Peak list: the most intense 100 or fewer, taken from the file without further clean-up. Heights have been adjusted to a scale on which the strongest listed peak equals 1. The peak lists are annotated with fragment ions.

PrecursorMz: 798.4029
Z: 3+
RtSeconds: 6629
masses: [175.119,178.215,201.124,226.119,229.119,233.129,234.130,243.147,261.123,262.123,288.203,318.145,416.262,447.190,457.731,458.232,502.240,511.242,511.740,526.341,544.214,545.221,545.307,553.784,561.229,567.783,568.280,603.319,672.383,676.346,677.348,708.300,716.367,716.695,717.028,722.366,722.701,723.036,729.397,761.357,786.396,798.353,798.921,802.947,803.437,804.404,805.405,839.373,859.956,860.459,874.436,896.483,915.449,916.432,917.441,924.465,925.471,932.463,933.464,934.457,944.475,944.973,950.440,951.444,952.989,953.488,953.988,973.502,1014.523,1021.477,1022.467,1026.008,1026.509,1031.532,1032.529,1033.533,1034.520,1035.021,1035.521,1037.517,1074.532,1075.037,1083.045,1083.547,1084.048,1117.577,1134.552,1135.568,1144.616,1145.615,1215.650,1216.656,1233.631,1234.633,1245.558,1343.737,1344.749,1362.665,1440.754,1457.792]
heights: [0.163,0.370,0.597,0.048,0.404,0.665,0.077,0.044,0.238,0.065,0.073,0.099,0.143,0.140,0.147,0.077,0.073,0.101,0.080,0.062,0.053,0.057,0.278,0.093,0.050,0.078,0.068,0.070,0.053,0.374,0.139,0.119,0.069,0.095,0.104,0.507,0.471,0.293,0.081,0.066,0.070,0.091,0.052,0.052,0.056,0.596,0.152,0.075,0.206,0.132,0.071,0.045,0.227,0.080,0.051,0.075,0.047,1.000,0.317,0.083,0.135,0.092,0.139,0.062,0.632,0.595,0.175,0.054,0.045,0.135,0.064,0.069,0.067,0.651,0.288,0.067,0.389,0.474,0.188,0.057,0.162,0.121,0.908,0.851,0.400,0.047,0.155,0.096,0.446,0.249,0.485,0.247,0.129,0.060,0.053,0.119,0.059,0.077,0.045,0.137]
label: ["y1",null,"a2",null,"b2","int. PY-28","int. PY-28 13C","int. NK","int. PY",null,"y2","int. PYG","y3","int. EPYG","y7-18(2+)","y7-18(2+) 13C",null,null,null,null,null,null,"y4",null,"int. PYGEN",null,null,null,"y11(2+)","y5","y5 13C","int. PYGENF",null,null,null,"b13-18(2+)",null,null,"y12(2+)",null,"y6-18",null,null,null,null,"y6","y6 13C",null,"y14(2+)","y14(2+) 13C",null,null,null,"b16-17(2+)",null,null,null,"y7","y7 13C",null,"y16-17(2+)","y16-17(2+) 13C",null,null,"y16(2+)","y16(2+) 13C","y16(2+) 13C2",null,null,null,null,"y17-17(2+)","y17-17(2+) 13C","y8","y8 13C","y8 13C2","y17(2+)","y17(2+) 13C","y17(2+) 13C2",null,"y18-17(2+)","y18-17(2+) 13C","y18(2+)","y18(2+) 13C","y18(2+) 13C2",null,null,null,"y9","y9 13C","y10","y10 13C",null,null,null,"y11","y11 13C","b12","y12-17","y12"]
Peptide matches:
1. VEPYGENFNKALVQQMEQLR: 0.99
Modifications: none
Precursor error: +1.0 ppm
Explained intensity: 78%
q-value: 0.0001
Measured neutral mass: 2392.187 Da
Order not shown by the fragments: V1-E2, G5-E6, N7-F8

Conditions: Source species: Macaca mulatta. Sample details: material: depleted plasma; health: cortical injury of primary motor cortex; time: 14 days after injury (before second infusion). The proteins were cleaved with trypsin. For these measurements the instrument was Orbitrap Fusion Lumos and fragmentation was done by HCD.